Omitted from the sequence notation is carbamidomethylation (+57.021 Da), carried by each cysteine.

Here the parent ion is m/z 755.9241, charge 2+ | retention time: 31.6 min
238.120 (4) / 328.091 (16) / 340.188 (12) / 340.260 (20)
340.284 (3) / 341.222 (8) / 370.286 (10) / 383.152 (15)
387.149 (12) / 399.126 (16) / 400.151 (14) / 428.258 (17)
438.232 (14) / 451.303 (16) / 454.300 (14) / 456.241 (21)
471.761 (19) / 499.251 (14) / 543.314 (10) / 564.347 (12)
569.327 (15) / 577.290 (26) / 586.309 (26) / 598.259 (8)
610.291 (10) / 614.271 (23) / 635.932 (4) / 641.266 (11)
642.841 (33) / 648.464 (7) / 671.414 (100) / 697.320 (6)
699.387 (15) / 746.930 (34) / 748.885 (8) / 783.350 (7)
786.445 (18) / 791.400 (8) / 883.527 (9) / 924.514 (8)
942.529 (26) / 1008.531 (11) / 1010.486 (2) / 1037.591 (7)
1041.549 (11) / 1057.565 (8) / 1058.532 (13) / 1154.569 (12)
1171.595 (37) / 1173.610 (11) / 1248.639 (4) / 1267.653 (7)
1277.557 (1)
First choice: LLLNN(deam)GVDPADLKK
ID confidence: 99%
Mods: deamidation on N5
Monoisotopic mass: 1509.8403 Da
Precursor mass error: -4.4 ppm
Intensity explained: 56%
Cleavages seen: 8 of 13
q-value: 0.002
Source protein: Pyruvate dehydrogenase E1 component subunit alpha (CHLRE_07g337650v5, A0A2K3DKC3)
Location: 324-337
Observed mass: 1509.834 Da
Stretches of unproven order: G6-V7, P9-A10, D11-K14
Peaks accounted for: 671.414 y6, 786.445 y7, 942.529 y9, 471.761 y9^2, 1057.565 y10, 1171.595 y11, 586.309 y11^2, 642.841 y12^2, 699.387 y13^2, 340.260 b3, 454.300 b4, 569.327 b5, 1008.531 b10, 924.514 y9-18, 1154.569 y11-17, 577.290 y11-18^2, 1267.653 y12-17, 746.930 prec-18^2, 387.149 N(deam)GVD internal

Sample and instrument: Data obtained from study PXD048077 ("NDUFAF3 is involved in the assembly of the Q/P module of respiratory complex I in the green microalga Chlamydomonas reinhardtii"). Material from Chlamydomonas reinhardtii was analysed. The sample: material: purified mitochondria; extract: immunoprecipitation eluate. enzyme=trypsin. The experiment used Q Exactive as its mass spectrometer.